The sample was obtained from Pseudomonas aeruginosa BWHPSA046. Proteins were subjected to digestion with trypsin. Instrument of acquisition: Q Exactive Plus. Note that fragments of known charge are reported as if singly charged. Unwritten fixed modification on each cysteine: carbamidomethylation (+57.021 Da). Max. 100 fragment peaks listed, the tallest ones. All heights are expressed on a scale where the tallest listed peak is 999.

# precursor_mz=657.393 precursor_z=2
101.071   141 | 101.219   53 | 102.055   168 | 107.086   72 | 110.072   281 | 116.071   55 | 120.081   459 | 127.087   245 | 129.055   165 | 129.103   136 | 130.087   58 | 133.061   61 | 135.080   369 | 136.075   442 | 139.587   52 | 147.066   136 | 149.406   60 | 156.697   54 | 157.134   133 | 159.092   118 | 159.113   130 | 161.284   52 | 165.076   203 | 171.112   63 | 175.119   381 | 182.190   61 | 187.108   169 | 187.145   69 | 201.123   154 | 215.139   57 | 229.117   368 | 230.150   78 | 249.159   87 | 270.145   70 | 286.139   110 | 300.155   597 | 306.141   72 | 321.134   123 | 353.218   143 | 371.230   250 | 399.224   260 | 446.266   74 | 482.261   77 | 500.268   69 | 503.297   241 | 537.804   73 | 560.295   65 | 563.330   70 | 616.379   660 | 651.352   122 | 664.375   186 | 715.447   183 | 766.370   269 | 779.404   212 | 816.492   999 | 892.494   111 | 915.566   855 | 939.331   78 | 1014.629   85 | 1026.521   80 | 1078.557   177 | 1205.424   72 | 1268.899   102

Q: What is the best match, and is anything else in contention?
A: LDAVVTVIGTVAR, near certain, 99%

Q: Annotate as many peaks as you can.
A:
int AV	171.112
y1	175.119
a2	201.123
b2	229.117
int DAV	286.139
b3	300.155
a4	371.230
b4	399.224
y5	503.297
y6	616.379
y7	715.447
y8	816.492
y9	915.566
y10	1014.629

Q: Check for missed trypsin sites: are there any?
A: No missed cleavages.